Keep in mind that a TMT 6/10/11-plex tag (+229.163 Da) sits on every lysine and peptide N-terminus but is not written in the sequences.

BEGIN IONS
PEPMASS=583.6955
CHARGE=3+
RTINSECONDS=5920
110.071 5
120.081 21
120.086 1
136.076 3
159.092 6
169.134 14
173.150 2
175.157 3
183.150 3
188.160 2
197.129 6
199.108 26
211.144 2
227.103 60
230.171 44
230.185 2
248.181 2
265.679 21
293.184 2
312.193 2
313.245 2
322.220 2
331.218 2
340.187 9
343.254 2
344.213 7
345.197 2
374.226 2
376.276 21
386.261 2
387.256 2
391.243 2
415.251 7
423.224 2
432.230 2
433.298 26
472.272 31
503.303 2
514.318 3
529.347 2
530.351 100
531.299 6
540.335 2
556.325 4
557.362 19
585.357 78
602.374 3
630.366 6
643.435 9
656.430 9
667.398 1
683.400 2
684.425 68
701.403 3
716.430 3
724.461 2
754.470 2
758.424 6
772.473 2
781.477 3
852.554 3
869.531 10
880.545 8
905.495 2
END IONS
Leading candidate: NAGLVPVPELPGK
Confidence: 99%
PTMs: only the fixed ones
Elemental formula: C75[13C]8H139N17[15N]2O21
Bonds covered: 12 of 12
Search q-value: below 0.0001
From protein: Sorting nexin-11 (SNX11, Q9Y5W9)
Residues: 73-85
Precursor neutral mass: 1748.065 Da
Stretches of unproven order: none
Fragment annotation: 376.276 (y1) | 433.298 (y2) | 530.351 (y3) | 265.679 (y3(2+)) | 643.435 (y4) | 322.220 (y4(2+)) | 772.473 (y5) | 869.531 (y6) | 344.213 (b1) | 415.251 (b2) | 472.272 (b3) | 585.357 (b4) | 684.425 (b5) | 781.477 (b6) | 880.545 (b7) | 754.470 (y5-H2O) | 667.398 (b5-NH3) | 387.256 (a2) | 557.362 (a4) | 656.430 (a5) | 852.554 (a7) | 169.134 (int. VP-CO) | 183.150 (int. LP-CO) | 197.129 (int. VP) | 199.108 (int. PE-CO) | 211.144 (int. LP) | 227.103 (int. PE) | 340.187 (int. PEL) | 423.224 (int. PVPE) | 230.171 (intact tag)

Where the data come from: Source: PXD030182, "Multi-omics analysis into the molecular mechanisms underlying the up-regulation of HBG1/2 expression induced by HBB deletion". The sample originates from Homo sapiens. The study asks how homozygous knockout of HBB in the human erythroid progenitor cell line HUDEP2 leads to up-regulation of HBG1/2 (fetal globin). Wild-type and HBB-knockout cells (three biological replicates each) were compared by ATAC-seq, RNA-seq, TMT-labelled proteomics and TiO2-enriched phosphoproteomics. Sample details: strain: HUDEP2; material: cells; mixed conditions: wild type and HBB knockout. The proteins underwent trypsin digestion. How were the spectra acquired? On LTQ Orbitrap, using HCD.